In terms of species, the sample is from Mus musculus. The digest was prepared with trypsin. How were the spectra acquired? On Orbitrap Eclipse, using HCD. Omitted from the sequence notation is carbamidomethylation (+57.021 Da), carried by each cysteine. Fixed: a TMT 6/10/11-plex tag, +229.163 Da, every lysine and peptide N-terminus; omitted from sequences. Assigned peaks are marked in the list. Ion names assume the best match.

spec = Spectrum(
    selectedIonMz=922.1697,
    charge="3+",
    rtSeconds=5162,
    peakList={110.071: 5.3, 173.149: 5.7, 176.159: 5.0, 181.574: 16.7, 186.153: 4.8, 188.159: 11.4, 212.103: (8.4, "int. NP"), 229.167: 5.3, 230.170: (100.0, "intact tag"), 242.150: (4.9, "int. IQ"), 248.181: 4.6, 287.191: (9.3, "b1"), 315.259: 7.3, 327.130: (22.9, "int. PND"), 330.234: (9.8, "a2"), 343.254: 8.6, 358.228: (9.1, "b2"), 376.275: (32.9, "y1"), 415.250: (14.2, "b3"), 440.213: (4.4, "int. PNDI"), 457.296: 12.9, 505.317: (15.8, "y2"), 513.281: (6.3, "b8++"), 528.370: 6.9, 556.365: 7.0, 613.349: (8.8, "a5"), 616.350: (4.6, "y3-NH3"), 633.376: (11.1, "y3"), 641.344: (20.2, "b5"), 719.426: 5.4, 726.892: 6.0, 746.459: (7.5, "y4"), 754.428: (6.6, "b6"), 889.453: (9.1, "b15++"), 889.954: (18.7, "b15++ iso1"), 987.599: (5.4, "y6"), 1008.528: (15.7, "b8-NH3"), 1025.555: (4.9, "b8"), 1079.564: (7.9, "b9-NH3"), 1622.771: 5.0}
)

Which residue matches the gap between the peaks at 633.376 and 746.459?
Delta = 113.083; match: leucine or isoleucine (L/I) (residue mass 113.084).

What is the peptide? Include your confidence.
GAGPEIRDAIQNPNDIQLQEK (confidence 0.99)

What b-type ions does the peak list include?
b1, b2, b3, b5, b6, b8 and b15.

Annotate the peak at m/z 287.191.
That's b1 at m/z 287.191, in other words the first residue (G), charge 1+.

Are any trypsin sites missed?
Missed after R7; count 1.

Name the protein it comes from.
CYFIP-related Rac1 interactor A (Cyria, Q8BHZ0), residues 57 to 77.